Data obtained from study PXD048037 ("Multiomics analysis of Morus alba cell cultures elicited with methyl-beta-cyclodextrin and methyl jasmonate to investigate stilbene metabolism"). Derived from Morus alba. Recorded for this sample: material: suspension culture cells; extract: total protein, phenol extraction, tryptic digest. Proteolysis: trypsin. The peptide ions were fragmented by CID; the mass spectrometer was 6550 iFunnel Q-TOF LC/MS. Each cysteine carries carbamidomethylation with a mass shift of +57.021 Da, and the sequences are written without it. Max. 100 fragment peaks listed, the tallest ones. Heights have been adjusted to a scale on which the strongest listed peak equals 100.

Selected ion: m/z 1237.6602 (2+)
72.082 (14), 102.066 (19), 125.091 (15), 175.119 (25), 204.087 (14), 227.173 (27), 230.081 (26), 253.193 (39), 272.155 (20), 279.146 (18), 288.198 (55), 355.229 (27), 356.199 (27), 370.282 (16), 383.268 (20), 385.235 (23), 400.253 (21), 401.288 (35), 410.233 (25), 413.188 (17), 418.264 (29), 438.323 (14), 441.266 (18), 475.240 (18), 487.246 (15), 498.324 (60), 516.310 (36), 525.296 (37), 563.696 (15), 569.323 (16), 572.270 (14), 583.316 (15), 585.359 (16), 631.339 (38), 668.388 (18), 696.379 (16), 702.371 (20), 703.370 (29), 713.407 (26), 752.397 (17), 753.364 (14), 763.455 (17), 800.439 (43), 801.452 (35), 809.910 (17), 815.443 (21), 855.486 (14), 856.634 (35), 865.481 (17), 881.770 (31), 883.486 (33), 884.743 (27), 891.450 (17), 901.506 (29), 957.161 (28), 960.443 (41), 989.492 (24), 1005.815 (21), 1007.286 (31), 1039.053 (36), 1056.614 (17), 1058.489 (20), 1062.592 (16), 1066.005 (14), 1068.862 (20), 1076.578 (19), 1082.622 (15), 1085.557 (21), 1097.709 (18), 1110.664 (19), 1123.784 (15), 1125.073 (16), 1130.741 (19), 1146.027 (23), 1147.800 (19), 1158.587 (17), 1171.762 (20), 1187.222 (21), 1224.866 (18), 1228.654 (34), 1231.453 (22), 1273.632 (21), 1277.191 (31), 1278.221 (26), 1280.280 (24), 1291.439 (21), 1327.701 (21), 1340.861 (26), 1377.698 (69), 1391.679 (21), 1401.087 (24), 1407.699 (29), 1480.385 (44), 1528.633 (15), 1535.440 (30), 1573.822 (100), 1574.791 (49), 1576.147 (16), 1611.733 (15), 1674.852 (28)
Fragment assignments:
* 175.119 = y1
* 288.198 = y2
* 401.288 = y3
* 516.310 = y4
* 631.339 = y5
* 702.371 = y6
* 815.443 = y7
* 1076.578 = y9
* 1377.698 = y12
* 1573.822 = y14
* 1674.852 = y15
* 227.173 = b2
* 498.324 = b5
* 585.359 = b6
* 713.407 = b7
* 800.439 = b8
* 901.506 = b9
* 1327.701 = b13
* 696.379 = b7-NH3
* 883.486 = b9-H2O
* 1228.654 = p-H2O++
* 72.082 = immonium V
Likeliest peptide: LLTAVSQSTPVTEAFNLADDILR
Confidence: 0.99
PTMs: none
Precursor mass error: -0.2 ppm
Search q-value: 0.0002
Protein match: Cell division protein FtsZ-2-2-like protein (L484_015396, W9RNX7)
Location: 283-305
Measured neutral mass: 2473.306 Da